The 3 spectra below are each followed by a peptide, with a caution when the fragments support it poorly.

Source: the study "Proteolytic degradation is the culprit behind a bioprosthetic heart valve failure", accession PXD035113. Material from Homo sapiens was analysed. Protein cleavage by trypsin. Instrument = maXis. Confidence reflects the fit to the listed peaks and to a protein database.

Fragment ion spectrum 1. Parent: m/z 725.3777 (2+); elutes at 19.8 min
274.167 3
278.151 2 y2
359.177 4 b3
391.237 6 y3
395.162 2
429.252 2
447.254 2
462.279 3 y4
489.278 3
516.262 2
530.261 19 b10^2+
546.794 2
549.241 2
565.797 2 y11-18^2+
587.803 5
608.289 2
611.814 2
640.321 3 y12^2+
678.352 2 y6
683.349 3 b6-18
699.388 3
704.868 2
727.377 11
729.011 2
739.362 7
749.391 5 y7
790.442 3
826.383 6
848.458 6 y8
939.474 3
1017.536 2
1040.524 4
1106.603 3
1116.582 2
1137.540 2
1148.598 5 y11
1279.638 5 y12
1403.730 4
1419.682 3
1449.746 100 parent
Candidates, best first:
  [+57.0215]-IMGDKVASEALMK [strong]
Explained intensity: 66%
Cleavages seen: 9 of 12
Stretches of unproven order: D4-K5, S8-E9, M12-K13

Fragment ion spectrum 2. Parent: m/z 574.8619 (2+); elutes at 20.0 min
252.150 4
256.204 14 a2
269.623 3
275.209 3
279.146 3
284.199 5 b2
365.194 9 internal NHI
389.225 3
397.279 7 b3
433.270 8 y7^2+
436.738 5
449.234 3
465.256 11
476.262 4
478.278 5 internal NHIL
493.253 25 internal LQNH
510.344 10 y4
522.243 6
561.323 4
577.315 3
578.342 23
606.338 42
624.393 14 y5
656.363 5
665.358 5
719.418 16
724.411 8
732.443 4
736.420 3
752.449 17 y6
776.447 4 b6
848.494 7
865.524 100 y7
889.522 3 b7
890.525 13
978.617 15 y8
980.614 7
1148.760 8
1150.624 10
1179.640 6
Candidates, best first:
  [+57.0215]-LILQNHILK [moderate]

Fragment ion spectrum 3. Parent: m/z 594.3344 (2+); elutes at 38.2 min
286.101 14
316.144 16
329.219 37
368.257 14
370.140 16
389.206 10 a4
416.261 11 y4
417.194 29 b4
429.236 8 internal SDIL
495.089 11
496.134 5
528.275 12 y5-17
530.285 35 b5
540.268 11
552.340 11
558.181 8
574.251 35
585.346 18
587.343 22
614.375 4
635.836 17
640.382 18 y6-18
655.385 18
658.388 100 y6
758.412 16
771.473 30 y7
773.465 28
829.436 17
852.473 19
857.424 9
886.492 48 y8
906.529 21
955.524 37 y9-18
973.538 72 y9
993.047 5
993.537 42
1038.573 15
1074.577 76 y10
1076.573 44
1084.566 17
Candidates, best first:
  ITSDILEALGR [very strong]
Explained intensity: 50%
Cleavages seen: 6 of 10
Termini: one end was not made by the enzyme
Stretches of unproven order: L6-E7, A8-R11